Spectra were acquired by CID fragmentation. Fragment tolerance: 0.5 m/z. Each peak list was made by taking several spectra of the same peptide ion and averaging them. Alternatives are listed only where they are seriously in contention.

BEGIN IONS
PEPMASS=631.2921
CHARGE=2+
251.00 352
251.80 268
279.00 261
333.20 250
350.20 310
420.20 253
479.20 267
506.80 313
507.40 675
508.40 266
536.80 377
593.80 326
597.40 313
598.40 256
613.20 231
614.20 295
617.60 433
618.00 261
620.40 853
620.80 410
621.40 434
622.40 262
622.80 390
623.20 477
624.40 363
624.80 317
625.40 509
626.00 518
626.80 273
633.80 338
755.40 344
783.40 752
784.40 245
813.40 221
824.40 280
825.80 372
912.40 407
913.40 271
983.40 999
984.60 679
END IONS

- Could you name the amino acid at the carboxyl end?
  Lysine [K].

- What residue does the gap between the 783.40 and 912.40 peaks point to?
  Subtraction gives 129.00, which matches the residue mass of glutamate (E) (129.04).

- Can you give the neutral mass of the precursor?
  With 1.00728 as the proton mass, (m/z − 1.00728) × 2 = 1260.570 Da.

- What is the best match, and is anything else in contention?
  * MFAEYLSSEGK (0.99)

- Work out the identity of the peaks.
  983.40  y9
620.40  y6
783.40  y7
984.60  y9 M+1
507.40  y5
912.40  y8
251.00  a2
755.40  b6
350.20  b3
824.40  b7-H2O
913.40  y8 M+1
479.20  b4
508.40  y5 M+1
279.00  b2
420.20  y4
333.20  y3
784.40  y7 M+1

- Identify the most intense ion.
  For m/z 983.40, the assignment is y9: the last 9 residues (AEYLSSEGK), charge 1+.

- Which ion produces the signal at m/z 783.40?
  m/z 783.40 = y7; the last 7 residues (YLSSEGK), charge 1+.

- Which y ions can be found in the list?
  y3, y4, y5, y6, y7, y8 and y9.